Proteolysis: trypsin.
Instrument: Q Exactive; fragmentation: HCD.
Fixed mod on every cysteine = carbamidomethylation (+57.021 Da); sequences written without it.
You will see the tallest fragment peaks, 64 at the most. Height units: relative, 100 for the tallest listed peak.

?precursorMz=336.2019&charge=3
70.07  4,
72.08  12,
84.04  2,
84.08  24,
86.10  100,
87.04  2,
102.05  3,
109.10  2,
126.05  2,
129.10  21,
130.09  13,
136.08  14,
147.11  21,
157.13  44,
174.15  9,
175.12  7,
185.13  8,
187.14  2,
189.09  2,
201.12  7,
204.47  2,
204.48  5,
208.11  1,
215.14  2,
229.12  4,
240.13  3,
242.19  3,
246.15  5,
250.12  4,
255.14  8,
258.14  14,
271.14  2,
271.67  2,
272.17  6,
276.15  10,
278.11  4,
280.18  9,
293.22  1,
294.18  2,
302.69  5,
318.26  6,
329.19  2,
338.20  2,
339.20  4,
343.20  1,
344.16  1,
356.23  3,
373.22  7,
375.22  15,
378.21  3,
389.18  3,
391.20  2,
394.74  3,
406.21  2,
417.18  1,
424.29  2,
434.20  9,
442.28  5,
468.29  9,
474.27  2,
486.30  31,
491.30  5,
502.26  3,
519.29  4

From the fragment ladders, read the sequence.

The precursor's neutral mass is 1005.584 Da, given m/z 336.2019 and charge 3+.

y series (read from the C-terminus; start 19.018, water plus a proton):
y1 147.11: +128.09 = K
y2 276.15: +129.04 = E
y3 375.22: +99.07 = V
How far from the last y ion to MH+? 631.37 = an unresolved gap

b ladder as read from the N-terminus, with a proton (1.007) as the base:
b2 242.19: +241.18 = possibly K + L/I
b3 356.23: +114.04 = N
b4 519.29: +163.06 = Y

The complement of y 375.22 lies 113.09 from b 519.29: L/I

What the steps support is (241.18 Da)NYLVEK; they leave the rest open. Read L as L or I.

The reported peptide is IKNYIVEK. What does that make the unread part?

The gap of 241.18 is IK, calculated 241.179.
Peptide mass: 1005.586 Da (calculated).

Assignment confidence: very high, 99%
Ions assigned:
mz,ion
147.11,y1
276.15,y2
375.22,y3
242.19,b2
356.23,b3
519.29,b4
129.10,y1-H2O
130.09,y1-NH3
258.14,y2-H2O
339.20,b3-NH3
502.26,b4-NH3
491.30,a4
201.12,internal-VE-CO
229.12,internal-VE
250.12,internal-NY-CO
278.11,internal-NY
391.20,internal-NYI
406.21,internal-KNY
72.08,immonium V
84.04,immonium E-H2O
84.08,immonium K-NH3
86.10,immonium L/I
102.05,immonium E
136.08,immonium Y